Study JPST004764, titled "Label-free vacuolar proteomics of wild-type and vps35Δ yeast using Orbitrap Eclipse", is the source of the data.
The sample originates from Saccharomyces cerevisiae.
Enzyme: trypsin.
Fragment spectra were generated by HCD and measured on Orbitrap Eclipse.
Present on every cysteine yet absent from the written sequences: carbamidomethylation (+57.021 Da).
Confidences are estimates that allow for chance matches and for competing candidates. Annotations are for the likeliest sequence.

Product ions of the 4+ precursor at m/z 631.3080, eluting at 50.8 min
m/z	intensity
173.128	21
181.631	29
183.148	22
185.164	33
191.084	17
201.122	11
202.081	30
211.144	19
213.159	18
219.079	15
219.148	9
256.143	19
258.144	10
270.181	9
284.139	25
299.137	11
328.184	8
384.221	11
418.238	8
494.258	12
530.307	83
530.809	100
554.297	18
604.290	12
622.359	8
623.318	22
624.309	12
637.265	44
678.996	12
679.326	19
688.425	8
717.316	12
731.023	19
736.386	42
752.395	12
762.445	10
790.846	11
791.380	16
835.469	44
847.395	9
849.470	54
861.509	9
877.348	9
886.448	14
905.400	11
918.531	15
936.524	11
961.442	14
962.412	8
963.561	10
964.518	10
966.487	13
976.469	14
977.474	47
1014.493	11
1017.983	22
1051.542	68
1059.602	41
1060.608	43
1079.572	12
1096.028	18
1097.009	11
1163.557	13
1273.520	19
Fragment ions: 717.316 is y7, 877.348 is y8, 1273.520 is y13, 637.265 is y13^2, 790.846 is y16^2, 847.395 is y17^2, 961.442 is y19^2, 1017.983 is y20^2, 678.996 is y20^3, 1096.028 is y22^2, 731.023 is y22^3, 219.079 is b2, 191.084 is a2, 679.326 is y20^3 iso1
Possible identities:
  MSIGVLIDLHGLPGGANCDSHSGSK | fairly confident
Modifications: only the fixed ones; Mass error: -1.0 ppm; Protein: Uncharacterized glycosyl hydrolase YBR056W (YBR056W, P38081); Measured neutral mass: 2521.203 Da; Stretches of unproven order: M1-S2, G4-V5, I7-D8, H10-L12, P13-N17, D19-K25
Probably co-isolated: SNPLLLEFAEK (2+), giving 202.081 is b2, 299.137 is b3, 494.258 is y4, 736.386 is y6, 849.470 is y7, 1059.602 is y9